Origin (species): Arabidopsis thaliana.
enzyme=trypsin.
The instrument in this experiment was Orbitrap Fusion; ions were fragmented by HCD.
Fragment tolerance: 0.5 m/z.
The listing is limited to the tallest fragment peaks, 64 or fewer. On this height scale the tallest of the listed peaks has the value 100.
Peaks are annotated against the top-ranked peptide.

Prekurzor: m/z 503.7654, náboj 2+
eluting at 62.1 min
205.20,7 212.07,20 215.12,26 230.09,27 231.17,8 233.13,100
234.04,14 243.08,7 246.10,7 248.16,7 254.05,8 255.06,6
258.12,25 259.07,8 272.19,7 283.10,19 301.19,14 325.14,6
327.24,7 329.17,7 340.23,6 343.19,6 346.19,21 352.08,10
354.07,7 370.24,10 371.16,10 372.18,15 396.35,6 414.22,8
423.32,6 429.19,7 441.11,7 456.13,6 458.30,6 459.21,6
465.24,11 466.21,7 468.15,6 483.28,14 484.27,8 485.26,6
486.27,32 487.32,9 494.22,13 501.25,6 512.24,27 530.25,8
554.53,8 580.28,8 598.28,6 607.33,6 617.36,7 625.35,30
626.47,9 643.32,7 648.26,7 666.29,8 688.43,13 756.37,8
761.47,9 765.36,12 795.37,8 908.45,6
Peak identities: {"212.07": "b3-H2O", "215.12": "y2-H2O", "230.09": "b3", "233.13": "y2", "283.10": "b4-H2O", "301.19": "b4", "346.19": "y3-H2O", "354.07": "b5-H2O", "372.18": "b5", "429.19": "b6", "459.21": "y4-H2O", "512.24": "b7-H2O", "530.25": "b7", "617.36": "y6-H2O", "625.35": "b8-H2O", "626.47": "b8-H2O iso1", "643.32": "b8", "688.43": "y7-H2O", "756.37": "b9-H2O"}
Proposed peptide: AASAAGTIMTL, near certain
Theoretical neutral mass: 1005.5165 Da; Error: -0.2 ppm; Share of listed intensity explained: 48%; Measured neutral mass: 1005.516 Da; Residues whose order the peaks leave open: A1-S3, T10-L11